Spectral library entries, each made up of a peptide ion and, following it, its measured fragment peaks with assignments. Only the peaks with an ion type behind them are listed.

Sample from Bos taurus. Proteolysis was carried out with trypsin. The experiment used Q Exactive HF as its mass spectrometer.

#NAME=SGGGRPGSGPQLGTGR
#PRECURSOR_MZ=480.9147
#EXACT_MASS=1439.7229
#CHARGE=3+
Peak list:
101.071/20 <immonium Q>
117.066/18 <a(2)>
145.060/32 <b(2)>
175.118/15 <y(1)>
226.119/9 <int(PQ)>
333.188/13 <y(3)>
356.193/11 <y(7)-NH3^2+>
390.208/100 <y(4)>
405.692/11 <b(10)^2+>
415.202/11 <b(5)>
469.725/16 <b(11)^2+>
503.291/57 <y(5)>
614.321/19 <y(6)-NH3>
631.353/17 <y(6)>
640.325/23 <y(14)-NH3^2+>
648.844/51 <y(14)^2+>
668.835/13 <y(15)-NH3^2+>
677.351/44 <y(15)^2+>
713.330/40 <b(9)>
938.449/14 <b(11)>
Estimated confidence: high, 99%

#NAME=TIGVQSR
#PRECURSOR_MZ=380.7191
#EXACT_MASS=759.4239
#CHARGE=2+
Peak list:
60.045/4 <immonium S>
72.081/7 <immonium V>
74.060/6 <a(1)>
84.045/2 <immonium Q-NH3>
86.097/17 <immonium L/I>
101.071/6 <immonium Q>
129.102/5 <int(GV-CO)>
143.118/3 <int(IG-CO)>
157.097/2 <int(GV)>
158.092/1 <y(1)-NH3>
171.113/1 <int(IG)>
175.118/6 <y(1)>
187.144/100 <a(2)>
215.139/11 <b(2)>
244.167/1 <a(3)>
272.160/3 <b(3)>
285.156/2 <int(GVQ)>
330.193/1 <y(6)^2+>
372.201/1 <prec-NH3^2+>
373.182/2 <y(3)-NH3>
390.209/5 <y(3)>
489.280/2 <y(4)>
529.275/1 <y(5)-NH3>
546.299/64 <y(5)>
659.387/1 <y(6)>
Estimated confidence: high, 98%

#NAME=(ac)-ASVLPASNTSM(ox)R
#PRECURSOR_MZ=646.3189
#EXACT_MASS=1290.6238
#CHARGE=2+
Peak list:
141.102/7 <int(PA-CO)>
169.097/9 <int(PA)>
175.118/12 <y(1)>
201.087/15 <b(2)>
272.160/29 <a(3)>
282.144/86 <b(3)-H2O>
300.155/97 <b(3)>
408.205/9 <y(8)-CH4SO^2+>
413.242/8 <b(4)>
440.203/35 <y(8)^2+>
496.753/8 <y(9)^2+>
711.302/10 <y(6)>
782.341/10 <y(7)>
815.399/97 <y(8)-CH4SO>
879.400/100 <y(8)>
928.482/8 <y(9)-CH4SO>
992.483/9 <y(9)>
Estimated confidence: high, 99%